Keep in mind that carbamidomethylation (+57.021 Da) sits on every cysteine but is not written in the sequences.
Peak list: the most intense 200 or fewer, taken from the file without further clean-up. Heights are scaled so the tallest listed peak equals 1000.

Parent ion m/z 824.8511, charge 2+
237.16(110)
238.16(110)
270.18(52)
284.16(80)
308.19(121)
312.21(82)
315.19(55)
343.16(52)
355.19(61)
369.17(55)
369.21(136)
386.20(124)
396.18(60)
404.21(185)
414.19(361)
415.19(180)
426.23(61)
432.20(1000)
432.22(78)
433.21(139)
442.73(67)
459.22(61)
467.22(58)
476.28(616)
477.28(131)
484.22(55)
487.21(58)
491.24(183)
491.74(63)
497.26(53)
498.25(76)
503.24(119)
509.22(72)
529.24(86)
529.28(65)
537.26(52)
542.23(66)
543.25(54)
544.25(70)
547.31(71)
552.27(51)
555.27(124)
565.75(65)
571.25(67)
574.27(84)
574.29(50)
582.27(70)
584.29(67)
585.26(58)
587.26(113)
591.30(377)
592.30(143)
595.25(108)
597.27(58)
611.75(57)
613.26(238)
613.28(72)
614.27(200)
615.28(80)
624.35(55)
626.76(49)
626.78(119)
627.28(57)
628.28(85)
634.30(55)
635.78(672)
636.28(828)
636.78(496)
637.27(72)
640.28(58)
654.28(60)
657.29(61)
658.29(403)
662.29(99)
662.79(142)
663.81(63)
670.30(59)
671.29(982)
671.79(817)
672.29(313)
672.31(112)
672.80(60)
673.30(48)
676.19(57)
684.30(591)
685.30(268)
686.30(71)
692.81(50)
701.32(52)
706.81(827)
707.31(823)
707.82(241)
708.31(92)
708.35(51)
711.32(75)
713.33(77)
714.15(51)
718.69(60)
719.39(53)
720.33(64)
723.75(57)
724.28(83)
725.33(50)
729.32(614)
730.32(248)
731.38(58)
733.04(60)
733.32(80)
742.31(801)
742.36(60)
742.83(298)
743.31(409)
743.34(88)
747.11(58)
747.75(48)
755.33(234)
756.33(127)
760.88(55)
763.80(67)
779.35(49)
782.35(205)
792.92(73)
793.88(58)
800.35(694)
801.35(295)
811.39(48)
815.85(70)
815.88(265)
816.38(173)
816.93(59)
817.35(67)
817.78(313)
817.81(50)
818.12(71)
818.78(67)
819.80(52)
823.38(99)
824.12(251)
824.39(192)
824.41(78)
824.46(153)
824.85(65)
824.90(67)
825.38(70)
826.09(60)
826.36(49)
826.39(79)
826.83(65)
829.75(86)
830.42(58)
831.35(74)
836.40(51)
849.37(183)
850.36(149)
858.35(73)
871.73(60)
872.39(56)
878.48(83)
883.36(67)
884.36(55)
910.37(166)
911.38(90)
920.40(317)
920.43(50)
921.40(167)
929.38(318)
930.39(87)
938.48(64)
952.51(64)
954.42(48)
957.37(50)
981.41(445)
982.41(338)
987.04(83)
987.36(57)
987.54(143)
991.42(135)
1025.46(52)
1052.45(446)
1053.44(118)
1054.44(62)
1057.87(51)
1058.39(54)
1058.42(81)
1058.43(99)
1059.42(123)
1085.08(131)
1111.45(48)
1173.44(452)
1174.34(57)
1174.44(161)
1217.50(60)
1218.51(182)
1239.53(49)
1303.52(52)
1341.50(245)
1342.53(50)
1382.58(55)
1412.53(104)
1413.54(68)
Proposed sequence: SESGAPEAAEEDPAAAF
Confidence: near certain, 99%
Runners-up: none close
PTMs: none
Molecular formula: C69H101N17O30
Theoretical neutral mass: 1647.6900 Da
Intensity explained: 28%
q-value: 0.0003
From protein: Clathrin light chain B (CLTB, P09497)
Position in protein: 11-27
Organism: Homo sapiens
Neutral mass: 1647.688 Da
Peptide ends: one end was not made by the enzyme
Order taken from the database: S1-A5, P13-A14, A16-F17
Assigned peaks: y2 237.16, y3 308.19, y5 476.28, y6 591.30, y7 720.33, y8 849.37, y9 920.40, y10 991.42, y12 1217.50, b5 432.20, b6 529.24, b7 658.29, b8 729.32, b9 800.35, b10 929.38, b11 1058.43, b12 1173.44, b14 1341.50, b15 1412.53, y8-H2O 831.35, b4-H2O 343.16, b5-H2O 414.19, b7-H2O 640.28, b8-H2O 711.32, b9-H2O 782.35, a5 404.21, prec-H2O++ 815.88, y5 isotope 477.28, y6 isotope 592.30, b8 isotope 730.32, b9 isotope 801.35, b10 isotope 930.39, b12 isotope 1174.34, b14 isotope 1342.53, b15 isotope 1413.54

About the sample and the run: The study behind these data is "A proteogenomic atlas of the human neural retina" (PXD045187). Taxonomy: Homo sapiens. Sample details: material: neural retina; clinical group: healthy (no visual impairment). Peptides were generated by digestion with chymotrypsin. Recorded on timsTOF Pro 2. Fragment tolerance: 0.5 m/z.